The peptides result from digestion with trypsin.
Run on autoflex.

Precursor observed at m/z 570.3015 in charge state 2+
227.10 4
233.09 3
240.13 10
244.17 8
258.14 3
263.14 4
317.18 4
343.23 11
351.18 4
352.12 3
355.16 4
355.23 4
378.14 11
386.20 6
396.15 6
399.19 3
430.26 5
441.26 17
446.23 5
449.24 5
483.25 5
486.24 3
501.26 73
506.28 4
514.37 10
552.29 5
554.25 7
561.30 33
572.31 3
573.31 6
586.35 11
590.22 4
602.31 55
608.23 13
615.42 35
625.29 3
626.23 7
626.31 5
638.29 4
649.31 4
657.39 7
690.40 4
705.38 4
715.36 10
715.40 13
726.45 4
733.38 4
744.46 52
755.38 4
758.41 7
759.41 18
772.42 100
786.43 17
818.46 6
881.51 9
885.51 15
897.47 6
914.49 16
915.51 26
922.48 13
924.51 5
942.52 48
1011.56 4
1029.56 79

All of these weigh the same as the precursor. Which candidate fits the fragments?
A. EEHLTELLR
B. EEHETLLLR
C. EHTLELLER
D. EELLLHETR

The answer is B. Matching the b and y ions to the spectrum gives 5 for A, 8 for B, 1 for C and 3 for D.

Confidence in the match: 99%
Ion assignments: {"y(6)": 744.46, "y(5)": 615.42, "parent-H2O(2+)": 561.30, "y(7)(2+)": 441.26, "b(5)-H2O": 608.23, "b(3)-H2O": 378.14, "y(4)": 514.37, "y(7)": 881.51, "b(5)": 626.23, "b(3)": 396.15, "b(8)(2+)": 483.25, "y(6)-H2O": 726.45}